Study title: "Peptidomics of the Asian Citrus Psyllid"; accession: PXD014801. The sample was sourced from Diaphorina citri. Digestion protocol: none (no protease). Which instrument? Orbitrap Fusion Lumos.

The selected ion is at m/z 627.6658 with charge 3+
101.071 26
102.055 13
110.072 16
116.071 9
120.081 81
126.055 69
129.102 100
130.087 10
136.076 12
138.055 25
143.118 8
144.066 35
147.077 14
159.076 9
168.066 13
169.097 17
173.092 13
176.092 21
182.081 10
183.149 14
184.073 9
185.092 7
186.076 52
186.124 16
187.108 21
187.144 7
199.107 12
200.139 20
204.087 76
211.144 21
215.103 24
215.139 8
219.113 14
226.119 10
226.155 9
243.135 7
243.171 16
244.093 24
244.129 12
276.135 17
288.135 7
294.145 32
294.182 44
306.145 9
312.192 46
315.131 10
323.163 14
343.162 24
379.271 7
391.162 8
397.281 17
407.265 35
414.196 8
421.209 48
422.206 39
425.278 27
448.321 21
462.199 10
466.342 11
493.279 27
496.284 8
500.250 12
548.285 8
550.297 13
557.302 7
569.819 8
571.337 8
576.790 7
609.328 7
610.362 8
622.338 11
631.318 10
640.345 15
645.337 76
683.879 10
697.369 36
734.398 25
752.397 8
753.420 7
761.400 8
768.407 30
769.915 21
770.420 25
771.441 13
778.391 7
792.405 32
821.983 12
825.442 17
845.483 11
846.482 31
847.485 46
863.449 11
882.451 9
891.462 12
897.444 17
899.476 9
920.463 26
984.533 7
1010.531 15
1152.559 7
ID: VDQATLDKLEAGFAKFQ [99%]
Modified residues: none | Molecular formula: C85H133N21O27 | Precursor mass error: +4.0 ppm | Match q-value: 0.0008 | Observed mass: 1879.976 Da | Order not fixed by the main ion series: L6-D7, A14-K15
Explained peaks:
  147.077 y_1
  294.145 y_2
  493.279 y_4
  640.345 y_5
  697.369 y_6
  768.407 y_7
  897.444 y_8
  1010.531 y_9
  569.819 y_10(2+)
  683.879 y_12(2+)
  734.398 y_13(2+)
  769.915 y_14(2+)
  891.462 y_16(2+)
  215.103 b_2
  343.162 b_3
  414.196 b_4
  984.533 b_9
  276.135 y_2-18
  761.400 y_14-17(2+)
  825.442 y_15-17(2+)
  882.451 y_16-18(2+)
  548.285 b_10-18(2+)
  187.108 a_2
  315.131 internal DQA
  101.071 Q immonium
  102.055 E immonium
  120.081 F immonium
  770.420 y_14(2+) 13C